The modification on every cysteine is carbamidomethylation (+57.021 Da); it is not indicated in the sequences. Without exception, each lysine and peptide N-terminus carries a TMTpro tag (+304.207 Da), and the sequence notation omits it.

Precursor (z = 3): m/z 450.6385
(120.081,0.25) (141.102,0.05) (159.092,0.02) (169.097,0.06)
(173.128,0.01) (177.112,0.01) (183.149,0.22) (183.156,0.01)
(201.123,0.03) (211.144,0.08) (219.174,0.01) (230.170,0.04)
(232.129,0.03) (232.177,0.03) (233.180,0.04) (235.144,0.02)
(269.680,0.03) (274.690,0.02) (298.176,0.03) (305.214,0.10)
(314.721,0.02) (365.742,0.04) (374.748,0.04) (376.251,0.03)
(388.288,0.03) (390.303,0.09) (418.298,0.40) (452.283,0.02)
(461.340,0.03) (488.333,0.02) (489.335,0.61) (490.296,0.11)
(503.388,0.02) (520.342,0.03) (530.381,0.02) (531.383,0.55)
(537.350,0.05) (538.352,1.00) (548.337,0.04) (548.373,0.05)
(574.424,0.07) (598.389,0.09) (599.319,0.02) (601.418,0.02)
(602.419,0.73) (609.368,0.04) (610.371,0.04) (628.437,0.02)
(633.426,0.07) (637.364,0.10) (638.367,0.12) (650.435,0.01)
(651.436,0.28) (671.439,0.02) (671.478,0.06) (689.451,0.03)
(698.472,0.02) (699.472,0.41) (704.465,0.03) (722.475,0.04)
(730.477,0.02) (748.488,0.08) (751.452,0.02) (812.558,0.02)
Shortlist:
1. ILPALSK	medium
2. LLPAISK	very low
Fragment assignments, taking the likeliest candidate: {"141.10": "internal PA-CO", "169.10": "internal PA", "173.13": "internal LS-CO", "183.15": "internal LP-CO", "201.12": "internal LS", "211.14": "internal LP", "269.68": "y(2)++", "305.21": "intact tag", "390.30": "a(1)", "418.30": "b(1)", "503.39": "a(2)", "520.34": "y(2)-H2O", "531.38": "b(2)", "538.35": "y(2)", "628.44": "b(3)", "633.43": "y(3)-H2O", "651.44": "y(3)", "671.48": "a(4)", "699.47": "b(4)", "704.47": "y(4)-H2O", "722.48": "y(4)", "812.56": "b(5)"}

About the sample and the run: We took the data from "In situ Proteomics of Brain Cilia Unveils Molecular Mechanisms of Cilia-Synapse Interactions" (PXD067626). Source species: Mus musculus. Sample details: extract: streptavidin-enriched biotinylated proteins; fraction: fraction 11. Proteolytic enzyme: trypsin. Fragmentation mode: HCD.